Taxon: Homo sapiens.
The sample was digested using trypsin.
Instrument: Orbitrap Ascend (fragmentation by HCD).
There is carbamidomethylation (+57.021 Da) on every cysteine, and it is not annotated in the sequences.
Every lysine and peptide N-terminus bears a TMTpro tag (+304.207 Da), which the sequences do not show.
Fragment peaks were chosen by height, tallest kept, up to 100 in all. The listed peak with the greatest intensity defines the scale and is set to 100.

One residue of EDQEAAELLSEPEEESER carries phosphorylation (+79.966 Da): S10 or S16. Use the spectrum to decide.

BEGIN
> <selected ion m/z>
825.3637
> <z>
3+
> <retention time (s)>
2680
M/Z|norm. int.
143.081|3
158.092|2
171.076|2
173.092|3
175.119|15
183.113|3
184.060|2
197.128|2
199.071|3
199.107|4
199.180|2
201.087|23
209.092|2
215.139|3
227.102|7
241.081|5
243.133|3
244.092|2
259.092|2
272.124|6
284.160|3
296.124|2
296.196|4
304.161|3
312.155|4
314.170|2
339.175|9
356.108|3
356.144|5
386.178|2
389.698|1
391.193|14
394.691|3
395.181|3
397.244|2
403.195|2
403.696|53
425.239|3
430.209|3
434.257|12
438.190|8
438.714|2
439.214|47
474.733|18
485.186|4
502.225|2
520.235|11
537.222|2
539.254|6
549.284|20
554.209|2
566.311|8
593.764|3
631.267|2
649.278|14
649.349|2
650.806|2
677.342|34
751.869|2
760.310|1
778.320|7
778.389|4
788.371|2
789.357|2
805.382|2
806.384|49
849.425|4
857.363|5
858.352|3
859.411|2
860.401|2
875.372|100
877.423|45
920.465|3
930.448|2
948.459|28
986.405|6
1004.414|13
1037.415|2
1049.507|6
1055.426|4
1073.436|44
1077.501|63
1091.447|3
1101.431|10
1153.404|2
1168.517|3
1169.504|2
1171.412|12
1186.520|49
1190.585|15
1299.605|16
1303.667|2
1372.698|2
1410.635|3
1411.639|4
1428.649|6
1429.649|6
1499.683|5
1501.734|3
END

When tested against y3 at 391.193, y5 at 649.278 and y7 at 875.372, the placement at S10 holds and the placement at S16 does not. The site is S10, that is, EDQEAAELLS(ph)EPEEESER.

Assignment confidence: 99%
Identified fragments: y1 (175.119); y2 (304.161); y3 (391.193); y4 (520.235); y5 (649.278); y6 (778.320); y7 (875.372); y7++ (438.190); y8 (1004.414); y9 (1171.412); b1 (434.257); b2 (549.284); b3 (677.342); b4 (806.384); b5 (877.423); b6 (948.459); b7 (1077.501); b8 (1190.585); b9 (1303.667); y1-NH3 (158.092); y4-H2O (502.225); y5-H2O (631.267); y6-H2O (760.310); y7-H2O (857.363); y7-NH3 (858.352); y8-H2O (986.405); y9-H3PO4 (1073.436); y9-H2O (1153.404); y9-H3PO4++ (537.222); y10-H3PO4 (1186.520); y10-H3PO4++ (593.764); y11-H3PO4 (1299.605); y12-H3PO4 (1428.649); y13-H3PO4 (1499.683); b4-H2O (788.371); b4-NH3 (789.357); b5-H2O (859.411); b5-NH3 (860.401); b6-H2O (930.448); b10-H3PO4 (1372.698); b11-H3PO4 (1501.734); a3 (649.349); a4 (778.389); a5 (849.425); a6 (920.465); a7 (1049.507); internal AA (143.081); internal EA-CO (173.092); internal EP-CO (199.107); internal EA (201.087); internal EP-H2O (209.092); internal EL-CO (215.139); internal EP (227.102); internal EE-H2O (241.081); internal EL (243.133); internal DQ (244.092); internal EE (259.092); internal EAA (272.124); internal AEL (314.170); internal EPE (356.144); internal EPEE (485.186); y12-H3PO4 isotope (1429.649)